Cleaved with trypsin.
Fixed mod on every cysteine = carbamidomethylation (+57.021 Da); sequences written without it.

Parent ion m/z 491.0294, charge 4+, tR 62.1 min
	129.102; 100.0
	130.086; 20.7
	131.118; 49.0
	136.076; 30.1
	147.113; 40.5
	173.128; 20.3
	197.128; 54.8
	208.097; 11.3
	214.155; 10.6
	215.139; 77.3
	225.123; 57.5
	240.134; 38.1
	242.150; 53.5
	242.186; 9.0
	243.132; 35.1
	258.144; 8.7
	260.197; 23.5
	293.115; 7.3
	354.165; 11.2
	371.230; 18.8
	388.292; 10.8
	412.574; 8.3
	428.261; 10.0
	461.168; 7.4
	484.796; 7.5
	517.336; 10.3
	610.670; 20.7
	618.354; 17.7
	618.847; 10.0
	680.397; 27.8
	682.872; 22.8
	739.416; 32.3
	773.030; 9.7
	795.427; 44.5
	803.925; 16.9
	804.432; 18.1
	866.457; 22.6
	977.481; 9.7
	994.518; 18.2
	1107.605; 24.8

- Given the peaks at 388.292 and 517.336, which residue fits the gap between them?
  That is a gap of 129.044, so it matches glutamate (E) (residue mass 129.043).

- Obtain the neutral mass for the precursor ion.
  Neutral mass: 1960.088 Da; formula: (m/z − 1.00728) × 4.

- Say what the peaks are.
  147.113 y1+ +K; 260.197 y2+ +L; 388.292 y3+ +K; 517.336 y4+ +E; 680.397 y5+ +Y; 795.427 y6+ +D; 866.457 y7+ +A; 994.518 y8+ +Q; 1107.605 y9+ +L; 618.354 y10++ +K; 412.574 y10+++; 682.872 y11++ +E; 739.416 y12++ +L; 242.150 b2+ +LQ; 129.102 y1-H2O+; 130.086 y1-NH3+; 242.186 y2-H2O+; 977.481 y8-NH3+; 225.123 b2-NH3+; 214.155 a2+; 215.139 internal LE-CO; 240.134 internal EK-H2O; 243.132 internal LE; 258.144 internal EK; 293.115 internal YE; 371.230 internal LEK; 136.076 imm. Y

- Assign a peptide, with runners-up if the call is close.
  - LQLELEKLQADYEKLK, probability 99%

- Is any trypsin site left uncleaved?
  Count: 2. Location: after K7 and K14.

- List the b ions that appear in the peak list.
  b2.

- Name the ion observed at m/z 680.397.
  Peak at m/z 680.397, assigned y5+: the last 5 residues (YEKLK), charge 1+.